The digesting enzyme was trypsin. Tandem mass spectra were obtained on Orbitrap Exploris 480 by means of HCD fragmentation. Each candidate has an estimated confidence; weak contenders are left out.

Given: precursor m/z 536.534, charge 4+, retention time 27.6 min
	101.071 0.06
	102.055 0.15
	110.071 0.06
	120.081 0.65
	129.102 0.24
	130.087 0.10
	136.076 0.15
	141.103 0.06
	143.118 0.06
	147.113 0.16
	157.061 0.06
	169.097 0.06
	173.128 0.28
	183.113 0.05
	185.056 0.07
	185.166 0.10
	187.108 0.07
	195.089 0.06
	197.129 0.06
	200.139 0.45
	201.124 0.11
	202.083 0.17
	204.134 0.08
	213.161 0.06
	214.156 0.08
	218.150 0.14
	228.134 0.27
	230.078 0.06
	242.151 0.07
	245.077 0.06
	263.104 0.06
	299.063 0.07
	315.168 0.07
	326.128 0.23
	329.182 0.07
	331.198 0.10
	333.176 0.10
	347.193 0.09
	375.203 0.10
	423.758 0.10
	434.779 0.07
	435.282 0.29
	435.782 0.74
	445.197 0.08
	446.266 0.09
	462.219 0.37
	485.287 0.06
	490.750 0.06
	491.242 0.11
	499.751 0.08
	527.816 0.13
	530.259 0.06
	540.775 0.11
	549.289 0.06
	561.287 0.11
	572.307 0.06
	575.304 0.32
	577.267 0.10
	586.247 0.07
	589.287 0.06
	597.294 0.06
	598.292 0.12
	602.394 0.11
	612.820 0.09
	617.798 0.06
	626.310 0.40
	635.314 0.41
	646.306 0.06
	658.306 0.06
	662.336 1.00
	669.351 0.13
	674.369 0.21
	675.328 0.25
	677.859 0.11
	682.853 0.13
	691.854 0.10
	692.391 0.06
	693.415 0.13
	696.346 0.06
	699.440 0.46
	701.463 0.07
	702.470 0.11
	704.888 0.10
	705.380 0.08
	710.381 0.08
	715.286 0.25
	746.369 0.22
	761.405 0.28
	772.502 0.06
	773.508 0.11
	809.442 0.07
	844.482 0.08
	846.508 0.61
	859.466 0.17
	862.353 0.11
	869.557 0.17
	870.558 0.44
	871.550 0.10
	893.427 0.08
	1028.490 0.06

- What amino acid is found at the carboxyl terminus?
  Lysine, written K.

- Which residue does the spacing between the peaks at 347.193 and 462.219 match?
  The gap amounts to 115.026; the matching residue is aspartate (D) at residue mass 115.027.

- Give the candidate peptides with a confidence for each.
  QLTKHNFEVDGIVSIDEAK
Certainty: secure

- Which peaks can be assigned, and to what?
  y1 +K at 147.11, y2 +A at 218.15, y3 +E at 347.19, y4 +D at 462.22, y5 +I at 575.30, y6 +S at 662.34, y7 +V at 761.41, b2 +QL at 242.15, b9^2+ at 549.29, b11^2+ +DG at 635.31, b12^2+ +I at 691.85, y1-H2O at 129.10, y1-NH3 at 130.09, y2-H2O at 200.14, y2-NH3 at 201.12, y3-H2O at 329.18, y4-NH3 at 445.20, b8-H2O^2+ at 490.75, b8-NH3^2+ at 491.24, b9-NH3^2+ at 540.78, b10-NH3^2+ at 598.29, b11-H2O^2+ at 626.31, b12-H2O^2+ at 682.85, a1 at 101.07, a2 at 214.16, Imm-E at 102.06, Imm-H at 110.07, Imm-F at 120.08
Probably co-isolated: GHMPYEFANDIEGK, charge 3, m/z 536.58; its peaks: b2 at 195.09, y2 at 204.13, b3 at 326.13, y3 at 333.18, y5 at 561.29, b5 at 586.25, y6 at 675.33, b6 at 715.29, y7 at 746.37, b7 at 862.35